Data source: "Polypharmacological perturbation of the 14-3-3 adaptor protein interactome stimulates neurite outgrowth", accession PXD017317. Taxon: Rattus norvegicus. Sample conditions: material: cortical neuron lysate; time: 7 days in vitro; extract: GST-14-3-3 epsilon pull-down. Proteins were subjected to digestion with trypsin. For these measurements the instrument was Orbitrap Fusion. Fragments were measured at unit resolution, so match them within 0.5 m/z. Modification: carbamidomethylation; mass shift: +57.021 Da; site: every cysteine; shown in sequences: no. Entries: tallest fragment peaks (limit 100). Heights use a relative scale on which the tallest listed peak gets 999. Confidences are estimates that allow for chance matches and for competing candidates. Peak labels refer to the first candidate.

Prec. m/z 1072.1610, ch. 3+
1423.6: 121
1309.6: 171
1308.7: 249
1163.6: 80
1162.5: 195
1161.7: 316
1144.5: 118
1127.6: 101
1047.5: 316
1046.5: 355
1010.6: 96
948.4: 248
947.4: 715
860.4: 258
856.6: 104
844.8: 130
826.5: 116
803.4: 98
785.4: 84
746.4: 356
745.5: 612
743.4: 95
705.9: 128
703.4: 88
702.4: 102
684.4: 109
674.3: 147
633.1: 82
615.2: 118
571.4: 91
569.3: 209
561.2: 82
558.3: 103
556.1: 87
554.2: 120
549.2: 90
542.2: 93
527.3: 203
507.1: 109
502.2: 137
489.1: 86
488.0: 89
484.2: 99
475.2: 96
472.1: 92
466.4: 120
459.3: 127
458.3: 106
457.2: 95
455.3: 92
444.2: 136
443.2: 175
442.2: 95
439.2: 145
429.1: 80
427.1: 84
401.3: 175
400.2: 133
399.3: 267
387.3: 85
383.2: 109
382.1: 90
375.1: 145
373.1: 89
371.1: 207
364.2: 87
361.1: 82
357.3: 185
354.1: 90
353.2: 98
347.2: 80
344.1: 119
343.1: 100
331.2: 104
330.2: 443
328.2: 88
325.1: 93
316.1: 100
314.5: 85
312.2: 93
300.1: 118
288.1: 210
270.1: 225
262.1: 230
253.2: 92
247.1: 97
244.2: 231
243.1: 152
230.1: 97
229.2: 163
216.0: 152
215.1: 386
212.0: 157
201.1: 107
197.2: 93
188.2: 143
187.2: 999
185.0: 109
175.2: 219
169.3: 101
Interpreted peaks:
- y1 +R, 175.2
- y2 +S, 262.1
- y3 +H, 399.3
- y4 +Q, 527.3
- y5 +F, 674.3
- y6 +A, 745.5
- y7 +D, 860.4
- y8 +S, 947.4
- y9 +V, 1046.5
- y10 +D, 1161.7
- y11 +F, 1308.7
- y12 +D, 1423.6
- y14++ +VE, 826.5
- b2 +TL, 215.1
- b3 +D, 330.2
- b4 +A, 401.3
- b5 +T, 502.2
- y2-H2O, 244.2
- y10-NH3, 1144.5
- b3-H2O, 312.2
- b4-H2O, 383.2
- a2, 187.2
- y6 M+1, 746.4
- y8 M+1, 948.4
- y10 M+1, 1162.5
- y11 M+1, 1309.6
Proposed peptides:
* TLDATMQTLQDMLTVEDFDVSDAFQHSR, probability 99%
Chemical formula: C136H212N36O50S2 | Theoretical neutral mass: 3213.4594 Da | Cleavages seen: 17 of 27 | Protein: SLIT-ROBO Rho GTPase activating protein 3 (Srgap3, A0A8I6GHT9) | Protein positions: 379-406 | Residues the ladder does not order: T1-L2, M6-T14, V15-E16